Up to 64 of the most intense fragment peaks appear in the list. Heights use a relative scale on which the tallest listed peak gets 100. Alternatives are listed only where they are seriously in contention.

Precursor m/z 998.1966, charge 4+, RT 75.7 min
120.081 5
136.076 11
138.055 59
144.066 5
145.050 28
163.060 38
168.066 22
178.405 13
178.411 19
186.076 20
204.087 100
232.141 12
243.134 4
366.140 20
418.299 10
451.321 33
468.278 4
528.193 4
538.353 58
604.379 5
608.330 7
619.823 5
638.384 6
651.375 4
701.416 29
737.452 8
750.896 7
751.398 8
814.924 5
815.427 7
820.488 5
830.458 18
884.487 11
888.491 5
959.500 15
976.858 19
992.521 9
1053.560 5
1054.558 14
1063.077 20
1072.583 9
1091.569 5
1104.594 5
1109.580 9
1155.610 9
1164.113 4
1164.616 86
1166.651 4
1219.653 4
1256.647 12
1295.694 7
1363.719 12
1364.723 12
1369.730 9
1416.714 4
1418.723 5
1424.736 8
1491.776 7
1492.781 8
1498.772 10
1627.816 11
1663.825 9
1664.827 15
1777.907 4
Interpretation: (tmtpro)-LWN(HexNAc2Hex9)STFLEEYSK(tmtpro)
Confidence: high, 90%
PTMs: a TMTpro tag on the N-terminus, an N-glycan of composition HexNAc2Hex9 on N3 and a TMTpro tag on K12 | Molecular formula: C157[13C]14H267N19[15N]4O83 | Precursor error: -3.9 ppm | Share of listed intensity explained: 60% | Protein's organism: Homo sapiens | Residues the ladder does not order: N3-T5
Fragment ions:
120.081 5 Imm-F
136.076 11 Imm-Y
138.055 59 HexNAc fragment oxonium
144.066 5 HexNAc fragment oxonium
145.050 28 unassigned
163.060 38 unassigned
168.066 22 HexNAc-2H2O oxonium
178.405 13 unassigned
178.411 19 unassigned
186.076 20 HexNAc-H2O oxonium
204.087 100 HexNAc oxonium
232.141 12 unassigned
243.134 4 int. LE
366.140 20 HexHexNAc oxonium
418.299 10 b(1)
451.321 33 y(1)
468.278 4 unassigned
528.193 4 Hex2HexNAc oxonium
538.353 58 y(2)
604.379 5 b(2)
608.330 7 unassigned
619.823 5 unassigned
638.384 6 unassigned
651.375 4 unassigned
701.416 29 y(3)
737.452 8 unassigned
750.896 7 unassigned
751.398 8 unassigned
814.924 5 unassigned
815.427 7 unassigned
820.488 5 unassigned
830.458 18 y(4)
884.487 11 unassigned
888.491 5 b(5)-H2O
959.500 15 y(5)
976.858 19 unassigned
992.521 9 unassigned
1053.560 5 b(6)
1054.558 14 unassigned
1063.077 20 Y0++
1072.583 9 y(6)
1091.569 5 unassigned
1104.594 5 unassigned
1109.580 9 unassigned
1155.610 9 unassigned
1164.113 4 unassigned
1164.616 86 Y1++
1166.651 4 b(7)
1219.653 4 y(7)
1256.647 12 unassigned
1295.694 7 b(8)
1363.719 12 unassigned
1364.723 12 unassigned
1369.730 9 unassigned
1416.714 4 unassigned
1418.723 5 unassigned
1424.736 8 b(9)
1491.776 7 unassigned
1492.781 8 unassigned
1498.772 10 unassigned
1627.816 11 unassigned
1663.825 9 unassigned
1664.827 15 unassigned
1777.907 4 unassigned

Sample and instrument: Species of origin: Homo sapiens. Experimental condition: strain: HCT116; material: cell lysate; extract: soluble fraction after 48-58 °C heat gradient; multiplexed treatments: water control, O-acetyl-ADP-ribose, ADP-ribose, nicotinamide, NAD, AMP (1 mM each). Proteins were proteolysed with trypsin. Fragmentation: HCD; instrument: Orbitrap Fusion Lumos.